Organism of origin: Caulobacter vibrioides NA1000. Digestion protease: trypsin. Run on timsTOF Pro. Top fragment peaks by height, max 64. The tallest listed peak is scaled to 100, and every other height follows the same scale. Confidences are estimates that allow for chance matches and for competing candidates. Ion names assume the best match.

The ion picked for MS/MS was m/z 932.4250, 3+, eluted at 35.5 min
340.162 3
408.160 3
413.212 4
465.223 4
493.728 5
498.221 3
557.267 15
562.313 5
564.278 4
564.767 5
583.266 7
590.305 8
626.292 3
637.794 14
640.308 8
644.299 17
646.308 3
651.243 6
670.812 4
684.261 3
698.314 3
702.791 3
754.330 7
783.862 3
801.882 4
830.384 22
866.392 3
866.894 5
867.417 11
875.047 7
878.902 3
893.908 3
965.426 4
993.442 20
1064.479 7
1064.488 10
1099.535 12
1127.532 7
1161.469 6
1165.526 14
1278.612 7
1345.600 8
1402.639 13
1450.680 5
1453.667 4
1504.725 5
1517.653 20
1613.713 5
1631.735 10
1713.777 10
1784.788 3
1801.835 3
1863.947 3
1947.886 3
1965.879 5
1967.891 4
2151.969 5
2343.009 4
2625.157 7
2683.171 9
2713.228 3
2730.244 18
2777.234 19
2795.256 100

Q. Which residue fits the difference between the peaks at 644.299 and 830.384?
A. Subtraction gives 186.085, which matches the residue mass of tryptophan (W) (186.079).

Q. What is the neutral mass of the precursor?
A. From (m/z − 1.00728) × 3 we get 2794.253 Da.

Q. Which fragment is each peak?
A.
| m/z | ion |
|---|---|
| 2795.26 | precursor |
| 830.38 | y7 |
| 993.44 | y8 |
| 1517.65 | b14 |
| 644.30 | y6 |
| 557.27 | y5 |
| 637.79 | b11++ |
| 1165.53 | y10 |
| 1402.64 | b13 |
| 1099.54 | a10 |
| 867.42 | b8 |
| 1713.78 | b16-H2O |
| 590.31 | b6 |
| 1345.60 | b12 |
| 2625.16 | y23 |
| 1278.61 | y11 |
| 583.27 | y10++ |
| 1064.48 | y9 |
| 1127.53 | b10 |
| 651.24 | int(PYM[Oxidation]AGD) |
| 2151.97 | b19 |
| 562.31 | a6 |
| 866.89 | b16++ iso1 |
| 1450.68 | y13 |
| 1613.71 | b15-NH3 |
| 1965.88 | b18 |
| 413.21 | y3 |
| 2343.01 | y20 |
| 1784.79 | b17-H2O |
| 408.16 | int(PYM[Oxidation]) |
| 626.29 | y6-H2O |
| 340.16 | int(GPGQ) |
| 1947.89 | b18-H2O |
| 866.39 | b16++ |

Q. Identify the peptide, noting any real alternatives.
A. IGPGQHYNPYM[Oxidation]AGDLTAYWSGSHEK
ID confidence: 0.99

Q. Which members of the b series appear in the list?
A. b6, b8, b10, b11, b12, b13, b14, b16, b18 and b19.

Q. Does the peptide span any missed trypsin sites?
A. There are none.